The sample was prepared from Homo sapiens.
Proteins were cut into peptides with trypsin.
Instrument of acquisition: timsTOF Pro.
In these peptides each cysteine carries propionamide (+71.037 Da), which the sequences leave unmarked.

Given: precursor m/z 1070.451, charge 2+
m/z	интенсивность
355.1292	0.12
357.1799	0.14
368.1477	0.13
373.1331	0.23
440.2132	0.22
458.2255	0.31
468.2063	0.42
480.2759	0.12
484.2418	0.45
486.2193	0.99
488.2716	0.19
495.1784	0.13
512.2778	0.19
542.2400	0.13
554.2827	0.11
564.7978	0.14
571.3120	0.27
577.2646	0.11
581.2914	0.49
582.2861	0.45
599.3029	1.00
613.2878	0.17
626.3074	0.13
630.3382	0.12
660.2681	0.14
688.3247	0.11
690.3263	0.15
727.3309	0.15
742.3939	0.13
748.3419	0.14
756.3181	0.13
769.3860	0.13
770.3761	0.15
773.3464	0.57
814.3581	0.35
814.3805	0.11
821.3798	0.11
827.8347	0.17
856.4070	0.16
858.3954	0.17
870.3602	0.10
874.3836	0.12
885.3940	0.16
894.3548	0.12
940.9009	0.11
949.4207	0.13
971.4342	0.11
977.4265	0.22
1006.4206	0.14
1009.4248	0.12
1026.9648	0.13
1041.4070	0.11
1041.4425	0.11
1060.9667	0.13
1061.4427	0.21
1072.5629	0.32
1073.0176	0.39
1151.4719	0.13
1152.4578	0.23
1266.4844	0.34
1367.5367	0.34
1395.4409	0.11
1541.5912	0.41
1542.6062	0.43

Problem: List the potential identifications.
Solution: EDQLLCTDCYSNEYSSK [firm]

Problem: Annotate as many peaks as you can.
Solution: [(355.1292, "b(3)-H2O"), (373.1331, "b(3)"), (458.2255, "a(4)"), (468.2063, "b(4)-H2O"), (484.2418, "y(4)"), (486.2193, "b(4)"), (571.3120, "a(5)"), (581.2914, "b(5)-H2O"), (582.2861, "b(5)-NH3"), (599.3029, "b(5)"), (613.2878, "y(5)"), (727.3309, "y(6)"), (756.3181, "b(6)-NH3"), (773.3464, "b(6)"), (814.3581, "y(7)"), (827.8347, "y(13)++"), (874.3836, "b(7)"), (977.4265, "y(8)"), (1061.4427, "precursor-H2O++"), (1151.4719, "y(9)"), (1266.4844, "y(10)"), (1367.5367, "y(11)"), (1541.5912, "y(12)"), (1542.6062, "y(12) isotope")]